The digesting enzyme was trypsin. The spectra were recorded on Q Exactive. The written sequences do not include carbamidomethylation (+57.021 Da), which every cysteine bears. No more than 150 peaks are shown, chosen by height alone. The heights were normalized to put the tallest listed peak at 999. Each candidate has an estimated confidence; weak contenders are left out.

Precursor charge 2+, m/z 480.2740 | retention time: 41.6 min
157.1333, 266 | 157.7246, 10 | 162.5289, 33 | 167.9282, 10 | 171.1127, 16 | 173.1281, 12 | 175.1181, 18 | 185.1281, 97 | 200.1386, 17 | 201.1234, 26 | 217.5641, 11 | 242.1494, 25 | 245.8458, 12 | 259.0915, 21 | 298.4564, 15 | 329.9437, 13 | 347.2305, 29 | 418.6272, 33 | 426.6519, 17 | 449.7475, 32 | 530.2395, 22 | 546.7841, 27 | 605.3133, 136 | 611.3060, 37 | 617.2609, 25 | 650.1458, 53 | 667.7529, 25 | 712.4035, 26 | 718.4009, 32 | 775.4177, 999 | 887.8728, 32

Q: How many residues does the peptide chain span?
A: It contains 9 residues.

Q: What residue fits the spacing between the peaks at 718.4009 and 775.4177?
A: Taking the difference yields 57.0168, in agreement with glycine (G), residue mass 57.0215.

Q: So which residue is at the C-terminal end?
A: Lysine, written K.

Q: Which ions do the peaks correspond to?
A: 347.2305 y3; 605.3133 y5; 718.4009 y6; 775.4177 y7; 185.1281 b2; 242.1494 b3; 157.1333 a2; 171.1127 int(LG); 173.1281 int(TV-CO); 201.1234 int(TV); 259.0915 int(EE)

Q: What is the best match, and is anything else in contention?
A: ALGIEETVK
ID confidence: very likely
Alternative assignments: -

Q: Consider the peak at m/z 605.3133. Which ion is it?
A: Peak at m/z 605.3133, assigned y5: the last 5 residues (EETVK), charge 1+.